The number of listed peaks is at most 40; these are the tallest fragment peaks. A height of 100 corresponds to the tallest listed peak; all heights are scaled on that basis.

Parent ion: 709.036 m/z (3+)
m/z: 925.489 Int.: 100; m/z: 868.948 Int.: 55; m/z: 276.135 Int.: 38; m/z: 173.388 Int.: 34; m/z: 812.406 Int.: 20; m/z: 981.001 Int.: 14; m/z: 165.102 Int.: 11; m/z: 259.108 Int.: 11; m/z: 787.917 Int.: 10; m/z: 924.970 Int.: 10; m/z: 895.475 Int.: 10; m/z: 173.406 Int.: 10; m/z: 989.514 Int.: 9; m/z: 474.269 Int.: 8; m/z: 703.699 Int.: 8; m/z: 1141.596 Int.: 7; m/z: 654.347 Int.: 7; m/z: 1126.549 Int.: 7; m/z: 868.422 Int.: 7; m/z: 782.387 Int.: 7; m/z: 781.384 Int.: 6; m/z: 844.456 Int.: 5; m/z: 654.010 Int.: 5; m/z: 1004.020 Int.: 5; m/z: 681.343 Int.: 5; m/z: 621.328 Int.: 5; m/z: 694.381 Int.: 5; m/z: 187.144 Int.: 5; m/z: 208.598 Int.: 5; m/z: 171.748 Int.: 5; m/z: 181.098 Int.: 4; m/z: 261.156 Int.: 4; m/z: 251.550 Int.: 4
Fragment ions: 925.489 -> y15(2+) | 868.948 -> y14(2+) | 276.135 -> b2 | 812.406 -> y13(2+) | 981.001 -> b16-H2O(2+) | 259.108 -> b2-NH3 | 895.475 -> b14-H2O(2+) | 989.514 -> y16(2+) | 474.269 -> y5 | 1141.596 -> y10 | 621.328 -> y6 | 261.156 -> y2
Assignment: FQILM(+31.99)YRPLYFFGVGNK (0.85)
PTMs: dioxidation on M5
Calculated mass: 2124.0867 Da
Protein's organism: Ferrimicrobium acidiphilum
Residues the ladder does not order: M5-R7, P8-F11, G13-G15, N16-K17

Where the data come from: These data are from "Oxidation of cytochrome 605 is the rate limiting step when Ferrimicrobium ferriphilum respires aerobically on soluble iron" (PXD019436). The sample analysed here came from Ferrimicrobium acidiphilum DSM 19497. Sample conditions: run type: fraction series; strain: DSM 19497; material: cells; fraction: basic reverse phase fraction 11. Proteins were subjected to digestion with trypsin. Setup: Orbitrap Fusion, HCD.